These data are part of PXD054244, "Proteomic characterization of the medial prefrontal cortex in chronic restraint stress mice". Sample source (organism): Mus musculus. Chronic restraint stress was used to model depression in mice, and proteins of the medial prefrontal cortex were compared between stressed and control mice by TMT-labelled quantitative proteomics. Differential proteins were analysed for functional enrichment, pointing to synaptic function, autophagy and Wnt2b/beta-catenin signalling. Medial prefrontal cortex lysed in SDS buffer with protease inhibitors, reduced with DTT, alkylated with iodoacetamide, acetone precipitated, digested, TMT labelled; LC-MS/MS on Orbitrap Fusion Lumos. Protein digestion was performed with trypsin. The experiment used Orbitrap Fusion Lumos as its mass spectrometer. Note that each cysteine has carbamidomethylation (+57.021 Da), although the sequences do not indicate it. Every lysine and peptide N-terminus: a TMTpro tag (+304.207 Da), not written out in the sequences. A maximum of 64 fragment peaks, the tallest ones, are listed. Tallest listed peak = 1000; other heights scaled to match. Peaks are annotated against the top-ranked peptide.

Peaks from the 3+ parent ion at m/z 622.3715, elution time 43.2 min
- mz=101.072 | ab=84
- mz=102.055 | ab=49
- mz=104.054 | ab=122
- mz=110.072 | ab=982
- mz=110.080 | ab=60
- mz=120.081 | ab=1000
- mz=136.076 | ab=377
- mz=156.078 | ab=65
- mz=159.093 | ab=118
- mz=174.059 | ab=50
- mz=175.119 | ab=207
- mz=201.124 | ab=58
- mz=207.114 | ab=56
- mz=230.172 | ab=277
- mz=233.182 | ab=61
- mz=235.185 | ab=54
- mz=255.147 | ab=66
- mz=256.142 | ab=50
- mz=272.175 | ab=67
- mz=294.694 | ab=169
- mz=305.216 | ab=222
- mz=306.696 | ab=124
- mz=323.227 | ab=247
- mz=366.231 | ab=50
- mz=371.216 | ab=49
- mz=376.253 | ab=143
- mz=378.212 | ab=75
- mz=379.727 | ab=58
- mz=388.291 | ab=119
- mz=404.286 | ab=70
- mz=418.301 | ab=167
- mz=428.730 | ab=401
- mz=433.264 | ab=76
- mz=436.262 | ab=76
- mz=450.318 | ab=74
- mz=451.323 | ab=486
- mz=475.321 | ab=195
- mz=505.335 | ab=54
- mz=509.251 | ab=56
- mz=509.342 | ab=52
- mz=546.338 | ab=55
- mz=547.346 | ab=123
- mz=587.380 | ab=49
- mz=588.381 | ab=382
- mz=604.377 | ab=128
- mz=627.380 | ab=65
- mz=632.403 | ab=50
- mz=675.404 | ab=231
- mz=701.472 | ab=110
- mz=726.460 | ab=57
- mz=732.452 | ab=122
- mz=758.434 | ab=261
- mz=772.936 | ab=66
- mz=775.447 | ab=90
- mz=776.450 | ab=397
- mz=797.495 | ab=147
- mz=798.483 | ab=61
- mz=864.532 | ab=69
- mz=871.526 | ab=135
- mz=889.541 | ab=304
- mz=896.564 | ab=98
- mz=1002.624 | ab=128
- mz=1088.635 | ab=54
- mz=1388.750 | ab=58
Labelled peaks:
- y1, 175.119
- y2, 272.175
- y5, 627.380
- y6, 726.460
- y7, 797.495
- y8, 896.564
- y9++, 505.335
- b1, 376.253
- b2, 475.321
- b3++, 306.696
- b4++, 371.216
- b5++, 428.730
- y2-NH3, 255.147
- imm E, 102.055
- imm H, 110.072
- intact tag, 305.216
First choice: AVHEDIVAVELLPR, 0.90
Molecular formula: C78[13C]7H142N20[15N]2O24
Mass error: +9.8 ppm
Intensity explained: 29%
Backbone bonds with an ion: 11 of 13
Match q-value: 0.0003
Protein match: Exosome complex exonuclease RRP44 (Dis3, Q9CSH3)
Residues: 286-299
Organism: Mus musculus
Neutral mass: 1864.093 Da